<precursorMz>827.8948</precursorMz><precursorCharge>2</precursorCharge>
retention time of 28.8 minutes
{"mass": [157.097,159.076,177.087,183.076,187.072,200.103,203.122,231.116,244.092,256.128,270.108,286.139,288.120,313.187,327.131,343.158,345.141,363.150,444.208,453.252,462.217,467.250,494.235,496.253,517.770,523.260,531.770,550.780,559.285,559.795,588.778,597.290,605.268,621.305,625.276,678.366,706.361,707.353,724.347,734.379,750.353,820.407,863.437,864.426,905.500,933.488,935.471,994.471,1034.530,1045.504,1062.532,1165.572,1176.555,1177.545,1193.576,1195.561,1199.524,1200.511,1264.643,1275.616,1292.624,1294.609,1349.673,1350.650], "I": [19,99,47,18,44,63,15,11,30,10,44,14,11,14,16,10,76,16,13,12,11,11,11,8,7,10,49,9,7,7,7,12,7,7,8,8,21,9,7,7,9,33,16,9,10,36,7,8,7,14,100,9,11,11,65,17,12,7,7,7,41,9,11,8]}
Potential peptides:
- AQLQQHNLEMVGEGT: 99%
Modified residues: none; Bond coverage: 10 of 14; Source protein: Upstream stimulatory factor 2 (USF2, Q15853); Protein positions: 330-344; Taxon: Homo sapiens; Measured neutral mass: 1653.775 Da
Fragment ions: 177.087 y2+, 363.150 y4+, 462.217 y5+, 200.103 b2+, 313.187 b3+, 706.361 b6+, 820.407 b7+, 933.488 b8+, 467.250 b8++, 1062.532 b9+, 531.770 b9++, 1193.576 b10+, 597.290 b10++, 1349.673 b12+, 159.076 y2-H2O+, 288.120 y3-H2O+, 345.141 y4-H2O+, 444.208 y5-H2O+, 183.076 b2-NH3+, 1045.504 b9-NH3+, 523.260 b9-NH3++, 1176.555 b10-NH3+, 588.778 b10-NH3++, 1275.616 b11-NH3+, 678.366 a6+, 905.500 a8+, 1165.572 a10+, 157.097 int(VG), 187.072 int(GE), 203.122 int(MV-CO), 231.116 int(MV), 244.092 int(GEG), 286.139 int(VGE), 343.158 int(VGEG), 494.235 int(HNLE)

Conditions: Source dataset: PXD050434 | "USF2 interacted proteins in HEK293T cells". Taxonomy: Homo sapiens. Protease: trypsin. Spectra were acquired by HCD fragmentation; the instrument was Orbitrap Exploris 240.